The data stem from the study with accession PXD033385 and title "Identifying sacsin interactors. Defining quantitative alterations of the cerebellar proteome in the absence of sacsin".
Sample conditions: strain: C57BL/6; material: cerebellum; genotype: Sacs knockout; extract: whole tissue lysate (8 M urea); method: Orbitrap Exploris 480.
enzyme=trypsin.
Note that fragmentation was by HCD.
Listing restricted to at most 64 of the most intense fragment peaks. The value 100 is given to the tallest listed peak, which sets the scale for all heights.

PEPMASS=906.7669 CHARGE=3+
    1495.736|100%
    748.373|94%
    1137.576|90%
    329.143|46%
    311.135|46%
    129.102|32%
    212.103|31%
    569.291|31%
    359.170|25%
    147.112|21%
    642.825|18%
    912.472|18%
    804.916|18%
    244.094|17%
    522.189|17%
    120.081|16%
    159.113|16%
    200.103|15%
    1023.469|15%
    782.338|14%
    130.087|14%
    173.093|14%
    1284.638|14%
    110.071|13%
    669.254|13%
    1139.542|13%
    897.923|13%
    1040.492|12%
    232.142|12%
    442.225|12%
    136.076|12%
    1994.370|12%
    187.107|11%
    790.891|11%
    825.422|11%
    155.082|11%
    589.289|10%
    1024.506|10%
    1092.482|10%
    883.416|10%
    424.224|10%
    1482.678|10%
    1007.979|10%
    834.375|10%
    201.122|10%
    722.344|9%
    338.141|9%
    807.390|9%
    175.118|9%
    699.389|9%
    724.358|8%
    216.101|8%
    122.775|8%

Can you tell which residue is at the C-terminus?
Arginine (R)

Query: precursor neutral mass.
Neutral mass = 3 × (m/z − 1.00728) = 2717.279 Da.

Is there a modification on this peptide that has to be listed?
No modifications to list.

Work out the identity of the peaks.
y1 +R	175.118
y2 +G	232.142
y8	825.422
y9 +S	912.472
y11 +PQ	1137.576
y11(2+)	569.291
y12 +F	1284.638
y12(2+)	642.825
y14 +PN	1495.736
y14(2+)	748.373
y15(2+) +I	804.916
y18(2+) +YNE	1007.979
b3 +EAQ	329.143
b4 +I	442.225
b5 +F	589.289
b3-H2O	311.135
b4-H2O	424.224
b9-H2O	1092.482
a2	173.093
int. AQ	200.103
int. TV	201.122
int. PN	212.103
int. NE	244.094
int. PNF	359.170
Imm-H	110.071
Imm-F	120.081
Imm-Y	136.076

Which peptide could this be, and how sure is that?
EAQIFDYNEIPNFPQSTVQGHAGR, probability 99%

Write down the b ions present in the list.
b3, b4 and b5.

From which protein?
Purine nucleoside phosphorylase (Pnp, P23492, Mus musculus), residues 44 to 67; number of other genes with the same peptide: 1.

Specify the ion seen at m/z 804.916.
The ion observed at m/z 804.916 is y15(2+). It represents the last 15 residues (IPNFPQSTVQGHAGR), charge 2+.